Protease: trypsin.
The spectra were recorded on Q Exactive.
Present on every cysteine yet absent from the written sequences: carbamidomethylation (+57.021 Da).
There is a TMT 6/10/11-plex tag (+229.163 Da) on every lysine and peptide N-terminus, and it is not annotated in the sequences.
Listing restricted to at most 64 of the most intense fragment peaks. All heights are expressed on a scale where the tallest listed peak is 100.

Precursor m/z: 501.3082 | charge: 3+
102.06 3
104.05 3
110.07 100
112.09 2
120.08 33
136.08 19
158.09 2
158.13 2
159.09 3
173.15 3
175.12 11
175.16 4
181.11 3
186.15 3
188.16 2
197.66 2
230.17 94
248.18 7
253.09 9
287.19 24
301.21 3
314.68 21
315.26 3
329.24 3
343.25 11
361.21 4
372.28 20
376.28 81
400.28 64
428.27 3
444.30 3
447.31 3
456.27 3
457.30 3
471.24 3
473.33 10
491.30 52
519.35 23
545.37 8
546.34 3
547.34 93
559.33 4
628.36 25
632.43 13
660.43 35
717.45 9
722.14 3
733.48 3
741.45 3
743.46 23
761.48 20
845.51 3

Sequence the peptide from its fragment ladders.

At charge 3+, a precursor m/z of 501.3082 gives a neutral mass of 1500.903 Da.

In the y series, reading runs from the C-terminus and begins at water plus a proton (19.018):
y1 376.28: +357.26 = K(+229.16)
y2 491.30: +115.02 = D
y3 628.36: +137.06 = H
y4 741.45: +113.09 = L/I
From the final y ion to the full peptide (MH+): 760.46 = a gap, left open

b series, reading in from the N-terminus, initial value a proton (1.007):
b1 287.19: +286.18 = G with the terminal +229.16
b2 400.28: +113.09 = L/I
b3 547.34: +147.06 = F
b4 660.43: +113.09 = L/I
b5 761.48: +101.05 = T

The matching sequence is GLFITIHDK, which has a calculated mass of 1500.907 Da. Caveat: nothing in these steps tells L from I.

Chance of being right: 0.99
Peak labels: 376.28 [y1] | 491.30 [y2] | 628.36 [y3] | 314.68 [y3(2+)] | 741.45 [y4] | 287.19 [b1] | 400.28 [b2] | 547.34 [b3] | 660.43 [b4] | 761.48 [b5] | 743.46 [b5-H2O] | 372.28 [a2] | 519.35 [a3] | 632.43 [a4] | 733.48 [a5] | 253.09 [int(HD)] | 110.07 [imm H] | 120.08 [imm F] | 230.17 [tag ion]